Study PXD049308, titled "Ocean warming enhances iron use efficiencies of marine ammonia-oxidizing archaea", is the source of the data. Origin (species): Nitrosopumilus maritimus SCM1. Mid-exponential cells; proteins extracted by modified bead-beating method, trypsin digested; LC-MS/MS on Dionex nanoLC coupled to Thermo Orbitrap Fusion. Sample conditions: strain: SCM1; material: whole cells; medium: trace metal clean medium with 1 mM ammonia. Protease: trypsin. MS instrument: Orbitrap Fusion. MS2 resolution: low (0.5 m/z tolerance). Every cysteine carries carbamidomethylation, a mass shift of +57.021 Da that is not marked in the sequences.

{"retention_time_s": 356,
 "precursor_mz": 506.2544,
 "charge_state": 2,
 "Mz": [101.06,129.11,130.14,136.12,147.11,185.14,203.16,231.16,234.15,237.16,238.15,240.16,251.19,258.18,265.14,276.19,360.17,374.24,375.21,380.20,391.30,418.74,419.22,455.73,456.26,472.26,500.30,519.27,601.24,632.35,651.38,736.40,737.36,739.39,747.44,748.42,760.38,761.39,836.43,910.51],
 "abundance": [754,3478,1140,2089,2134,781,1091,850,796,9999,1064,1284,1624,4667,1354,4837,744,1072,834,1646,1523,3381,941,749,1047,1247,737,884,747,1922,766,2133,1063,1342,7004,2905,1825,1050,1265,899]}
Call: TYDLKDEK [99%]
Theoretical neutral mass: 1010.4920 Da
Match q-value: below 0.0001
Residues whose order the peaks leave open: none
Identified fragments:
y1-H2O 129.11
immonium Y 136.12
y1 147.11
a2 237.16
y4-H2O²⁺ 251.19
y2-H2O 258.18
b2 265.14
y2 276.19
y3-NH3 or y6²⁺ 374.24
b3 380.20
y3 391.30
y7²⁺ 455.73
y4 519.27
y5 632.35
b6 736.40
b6 M+1 737.36
y6 747.44
y6 M+1 748.42
y7 910.51